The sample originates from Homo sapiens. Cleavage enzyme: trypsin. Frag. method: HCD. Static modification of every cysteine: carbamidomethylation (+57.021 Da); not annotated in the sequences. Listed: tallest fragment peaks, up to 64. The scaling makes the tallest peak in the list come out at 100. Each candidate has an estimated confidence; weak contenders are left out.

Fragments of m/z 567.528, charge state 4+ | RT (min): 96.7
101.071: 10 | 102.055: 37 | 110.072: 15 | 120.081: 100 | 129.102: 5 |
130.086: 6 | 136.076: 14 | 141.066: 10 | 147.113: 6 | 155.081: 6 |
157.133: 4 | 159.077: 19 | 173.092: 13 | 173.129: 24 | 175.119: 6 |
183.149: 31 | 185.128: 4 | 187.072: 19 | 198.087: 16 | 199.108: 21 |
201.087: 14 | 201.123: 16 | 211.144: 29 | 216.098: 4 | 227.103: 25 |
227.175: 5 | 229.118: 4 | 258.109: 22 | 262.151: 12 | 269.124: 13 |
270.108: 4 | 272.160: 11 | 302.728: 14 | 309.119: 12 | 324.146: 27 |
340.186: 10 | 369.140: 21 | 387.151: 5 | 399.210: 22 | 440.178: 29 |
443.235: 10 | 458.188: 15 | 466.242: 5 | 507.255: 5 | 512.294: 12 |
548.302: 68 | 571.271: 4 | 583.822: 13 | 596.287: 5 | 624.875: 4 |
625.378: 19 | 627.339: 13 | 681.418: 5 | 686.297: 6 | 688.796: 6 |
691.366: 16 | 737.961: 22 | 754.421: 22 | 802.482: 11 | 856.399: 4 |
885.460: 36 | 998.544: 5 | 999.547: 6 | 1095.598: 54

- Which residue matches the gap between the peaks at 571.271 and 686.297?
  gap=115.026; residue=aspartate (D); residue mass=115.027

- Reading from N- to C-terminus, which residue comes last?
  Arginine (R).

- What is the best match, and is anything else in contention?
  EAADAIDAEGASAPLMELLHSR [high]

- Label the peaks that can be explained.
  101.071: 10 n/a | 102.055: 37 a_1 | 110.072: 15 Imm-H | 120.081: 100 n/a | 129.102: 5 n/a |
130.086: 6 n/a | 136.076: 14 n/a | 141.066: 10 int AS-H2O | 147.113: 6 n/a | 155.081: 6 n/a |
157.133: 4 int AI-CO | 159.077: 19 int AS | 173.092: 13 a_2 | 173.129: 24 n/a | 175.119: 6 y_1 |
183.149: 31 int PL-CO | 185.128: 4 int AI | 187.072: 19 int AD | 198.087: 16 int GAS-H2O | 199.108: 21 n/a |
201.087: 14 b_2 | 201.123: 16 int ID-CO | 211.144: 29 int PL | 216.098: 4 int GAS | 227.103: 25 n/a |
227.175: 5 int LL | 229.118: 4 int ID | 258.109: 22 int AAD | 262.151: 12 y_2 | 269.124: 13 n/a |
270.108: 4 n/a | 272.160: 11 n/a | 302.728: 14 n/a | 309.119: 12 n/a | 324.146: 27 n/a |
340.186: 10 n/a | 369.140: 21 b_4-H2O | 387.151: 5 b_4 | 399.210: 22 y_3 | 440.178: 29 b_5-H2O |
443.235: 10 y_7++ | 458.188: 15 b_5 | 466.242: 5 n/a | 507.255: 5 n/a | 512.294: 12 y_4 |
548.302: 68 y_9++ | 571.271: 4 b_6 | 583.822: 13 y_10++ | 596.287: 5 n/a | 624.875: 4 n/a |
625.378: 19 y_5 | 627.339: 13 y_11++ | 681.418: 5 n/a | 686.297: 6 b_7 | 688.796: 6 n/a |
691.366: 16 y_13++ | 737.961: 22 n/a | 754.421: 22 y_6 | 802.482: 11 n/a | 856.399: 4 n/a |
885.460: 36 y_7 | 998.544: 5 y_8 | 999.547: 6 y_8 iso1 | 1095.598: 54 y_9

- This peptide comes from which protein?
  Junction plakoglobin (JUP, P14923), residues 616 to 637.